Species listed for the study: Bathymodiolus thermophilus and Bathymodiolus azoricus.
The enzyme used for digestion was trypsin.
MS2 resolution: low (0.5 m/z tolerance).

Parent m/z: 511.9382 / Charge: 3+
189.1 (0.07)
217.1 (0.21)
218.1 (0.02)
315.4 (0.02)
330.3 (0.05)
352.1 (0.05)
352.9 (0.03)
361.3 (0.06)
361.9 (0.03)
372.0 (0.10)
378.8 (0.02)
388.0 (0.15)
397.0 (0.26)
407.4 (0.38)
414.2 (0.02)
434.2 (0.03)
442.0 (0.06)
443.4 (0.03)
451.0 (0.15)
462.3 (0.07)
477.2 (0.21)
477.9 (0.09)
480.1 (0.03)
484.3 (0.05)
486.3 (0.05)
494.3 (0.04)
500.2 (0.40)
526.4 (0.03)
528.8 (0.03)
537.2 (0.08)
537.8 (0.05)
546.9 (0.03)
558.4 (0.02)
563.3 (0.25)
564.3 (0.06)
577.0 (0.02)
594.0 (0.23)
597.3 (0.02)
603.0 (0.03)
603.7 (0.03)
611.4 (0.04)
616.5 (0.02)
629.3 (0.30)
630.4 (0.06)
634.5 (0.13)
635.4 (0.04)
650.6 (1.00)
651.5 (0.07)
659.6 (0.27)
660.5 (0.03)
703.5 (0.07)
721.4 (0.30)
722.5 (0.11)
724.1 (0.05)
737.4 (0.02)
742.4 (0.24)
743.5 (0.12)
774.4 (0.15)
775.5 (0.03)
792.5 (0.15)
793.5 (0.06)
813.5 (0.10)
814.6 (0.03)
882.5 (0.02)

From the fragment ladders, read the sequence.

Precursor neutral mass is 1532.793 Da (m/z 511.9382, charge state 3+).

y series, C-terminal end first, starting from the mass of water plus a proton (19.018):
y ion 462.3: +443.3 = residues left unassigned
y ion 563.3: +101.0 = T
y ion 634.5: +71.2 = A
y ion 721.4: +86.9 = S
y ion 792.5: +71.1 = A
How far from the last y ion to MH+? 741.3 = residues left unassigned

b ladder (N-terminus first), start = proton (1.007):
b2 217.1: +216.1 = a gap (could be C + L/I, or D + T, or E + S, in either order)
b4 443.4: +226.3 = a gap (could be E + P, or L/I + L/I, in either order)
b5 558.4: +115.0 = D
b6 629.3: +70.9 = A
b7 742.4: +113.1 = L/I
b8 813.5: +71.1 = A

That gives <216.1><226.3>DALASAT<443.3>; these steps do not settle the rest. L = Leu or Ile.

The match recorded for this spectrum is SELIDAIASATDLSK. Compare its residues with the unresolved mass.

Gap 216.1 -> SE (216.075)
Gap 226.3 -> LI (226.168)
Gap 443.3 -> DLSK (443.238)
Its calculated mass is 1532.793 Da, and the precursor gives 1532.793.

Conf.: very strong
Peak annotations:
mz,ion
189.1,a2
217.1,b2
361.3,y7++
372.0,b7++
388.0,y8-H2O++
397.0,y8++
407.4,b8++
443.4,b4
451.0,b9++
462.3,y4
477.2,b10-H2O++
486.3,b10++
558.4,b5
563.3,y5
564.3,y5 13C
594.0,y12-H2O++ or b12++
603.0,y12++
611.4,b6-H2O
629.3,b6
630.4,b6 13C
634.5,y6
635.4,y6 13C
650.6,y13-H2O++ or b13++
659.6,y13++
721.4,y7
722.5,y7 13C
742.4,b7
743.5,b7 13C
774.4,y8-H2O
775.5,y8-H2O 13C
792.5,y8
793.5,y8 13C
813.5,b8
814.6,b8 13C
882.5,b9-H2O